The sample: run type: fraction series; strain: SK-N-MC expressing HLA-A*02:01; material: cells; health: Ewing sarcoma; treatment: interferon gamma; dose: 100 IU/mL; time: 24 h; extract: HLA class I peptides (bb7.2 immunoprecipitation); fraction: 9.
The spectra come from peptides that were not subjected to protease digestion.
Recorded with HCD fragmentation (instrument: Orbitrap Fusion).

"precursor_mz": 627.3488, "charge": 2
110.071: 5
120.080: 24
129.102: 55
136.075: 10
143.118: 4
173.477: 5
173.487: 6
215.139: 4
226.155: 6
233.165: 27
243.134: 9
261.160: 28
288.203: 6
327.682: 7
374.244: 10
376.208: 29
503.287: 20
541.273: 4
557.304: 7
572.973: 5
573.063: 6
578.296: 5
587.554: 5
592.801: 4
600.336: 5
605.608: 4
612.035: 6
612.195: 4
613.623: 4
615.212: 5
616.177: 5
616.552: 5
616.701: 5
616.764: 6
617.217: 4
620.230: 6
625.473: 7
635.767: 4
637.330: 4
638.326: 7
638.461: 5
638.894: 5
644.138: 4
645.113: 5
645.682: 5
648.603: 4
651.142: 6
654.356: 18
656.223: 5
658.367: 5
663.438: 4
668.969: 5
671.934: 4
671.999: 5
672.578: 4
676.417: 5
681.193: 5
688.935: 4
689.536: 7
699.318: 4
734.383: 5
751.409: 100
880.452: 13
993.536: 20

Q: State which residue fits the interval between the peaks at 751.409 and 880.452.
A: The distance between the peaks is 129.043, which fits the residue mass of glutamate (E), 129.043.

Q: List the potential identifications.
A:
* FLLEPPGPDRL (prob. 99%)

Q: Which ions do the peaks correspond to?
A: 288.203 [y2 +RL], 557.304 [y5 +GPD], 654.356 [y6 +P], 327.682 [y6 2+], 751.409 [y7 +P], 376.208 [y7 2+], 880.452 [y8 +E], 993.536 [y9 +L], 261.160 [b2 +FL], 374.244 [b3 +L], 503.287 [b4 +E], 600.336 [b5 +P], 637.330 [y6-NH3], 734.383 [y7-NH3], 233.165 [a2], 215.139 [LE-CO internal], 243.134 [LE internal], 120.080 [imm. F]